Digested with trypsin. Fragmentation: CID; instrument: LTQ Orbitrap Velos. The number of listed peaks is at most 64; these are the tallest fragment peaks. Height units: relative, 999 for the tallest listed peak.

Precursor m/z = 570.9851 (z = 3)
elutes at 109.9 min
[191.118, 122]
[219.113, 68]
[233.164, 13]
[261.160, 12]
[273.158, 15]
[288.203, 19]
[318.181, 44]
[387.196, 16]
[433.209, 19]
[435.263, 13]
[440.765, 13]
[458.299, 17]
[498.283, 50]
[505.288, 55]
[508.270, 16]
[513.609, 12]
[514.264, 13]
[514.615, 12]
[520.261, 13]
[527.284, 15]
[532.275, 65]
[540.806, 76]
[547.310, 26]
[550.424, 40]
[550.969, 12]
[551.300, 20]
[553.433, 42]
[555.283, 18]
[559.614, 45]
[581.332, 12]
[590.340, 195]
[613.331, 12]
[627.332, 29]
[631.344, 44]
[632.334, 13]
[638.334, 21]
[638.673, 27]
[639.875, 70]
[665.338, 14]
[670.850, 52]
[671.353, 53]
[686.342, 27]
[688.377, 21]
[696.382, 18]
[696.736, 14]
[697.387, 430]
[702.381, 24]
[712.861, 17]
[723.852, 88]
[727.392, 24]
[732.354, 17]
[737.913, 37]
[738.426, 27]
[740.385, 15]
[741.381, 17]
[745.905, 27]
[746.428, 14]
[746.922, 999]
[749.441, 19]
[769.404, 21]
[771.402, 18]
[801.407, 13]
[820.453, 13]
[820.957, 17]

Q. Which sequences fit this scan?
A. {"AFVDVVAQ[+0.9840]AHTILTPK": 0.98}

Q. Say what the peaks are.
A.
a_2: 191.118
b_2: 219.113
b_3: 318.181
b_4: 433.209
y_8²⁺: 440.765
y_4: 458.299
y_14³⁺: 498.283
y_9²⁺: 505.288
b_5-H2O: 514.264
b_10²⁺: 520.261
b_5: 532.275
y_10²⁺: 540.806
y_15³⁺: 547.310
y_11-H2O²⁺: 581.332
y_11²⁺: 590.340
b_6-H2O: 613.331
b_12²⁺: 627.332
b_6: 631.344
y_12²⁺: 639.875
y_13-H2O²⁺: 688.377
y_13²⁺: 697.387
b_7: 702.381
y_14-H2O²⁺: 737.913
y_14²⁺: 746.922
y_15²⁺: 820.453
y_15²⁺+i: 820.957